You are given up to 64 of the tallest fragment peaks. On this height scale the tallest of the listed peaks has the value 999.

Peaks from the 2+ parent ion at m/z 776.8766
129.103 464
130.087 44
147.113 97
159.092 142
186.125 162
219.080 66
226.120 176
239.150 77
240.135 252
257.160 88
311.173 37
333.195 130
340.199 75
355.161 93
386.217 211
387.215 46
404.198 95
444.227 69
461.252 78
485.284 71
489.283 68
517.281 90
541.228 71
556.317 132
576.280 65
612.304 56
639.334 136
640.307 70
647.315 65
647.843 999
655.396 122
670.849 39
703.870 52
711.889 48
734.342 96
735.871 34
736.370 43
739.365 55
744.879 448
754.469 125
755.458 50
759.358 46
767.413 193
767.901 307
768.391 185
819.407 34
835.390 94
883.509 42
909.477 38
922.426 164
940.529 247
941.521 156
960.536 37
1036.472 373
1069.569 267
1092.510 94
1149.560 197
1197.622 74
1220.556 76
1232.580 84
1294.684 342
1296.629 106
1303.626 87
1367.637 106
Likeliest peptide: GKAM(+15.99)INSTSADQWK
Estimated confidence: 99%
Error: +2.3 ppm | Share of listed intensity explained: 44% | Cleavages seen: 12 of 13 | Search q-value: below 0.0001 | Precursor neutral mass: 1551.739 Da | Residues whose order the peaks leave open: G1-K2
Marked peaks: 147.113 y1; 333.195 y2; 461.252 y3; 576.280 y4; 647.315 y5; 734.342 y6; 835.390 y7; 922.426 y8; 1036.472 y9; 1149.560 y10; 1367.637 y12; 186.125 b2; 257.160 b3; 404.198 b4; 517.281 b5; 819.407 b8; 1092.510 b11; 1220.556 b12; 129.103 y1-H2O; 130.087 y1-NH3; 444.227 y3-NH3; 1303.626 y12-CH4SO; 739.365 y13-H2O(2+); 239.150 b3-H2O; 240.135 b3-NH3; 340.199 b4-CH4SO; 744.879 p-CH4SO(2+); 159.092 immonium W
Likely also present: EKPQEGEVVAVGPGR/2 at m/z 776.41, with 386.217 y4; 485.284 y5; 556.317 y6; 612.304 b5; 940.529 y10; 1069.569 y11; 1197.622 y12; 1294.684 y13

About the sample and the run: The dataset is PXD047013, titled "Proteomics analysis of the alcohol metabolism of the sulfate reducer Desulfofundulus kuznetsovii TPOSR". The sample under study is from Desulfofundulus sp. TPOSR. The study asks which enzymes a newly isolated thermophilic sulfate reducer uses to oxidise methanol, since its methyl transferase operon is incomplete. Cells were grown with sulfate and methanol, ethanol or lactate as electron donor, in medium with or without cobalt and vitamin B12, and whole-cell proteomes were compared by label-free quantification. Protease for the digest: trypsin. Note that the data were acquired on Orbitrap Exploris 480 with HCD fragmentation.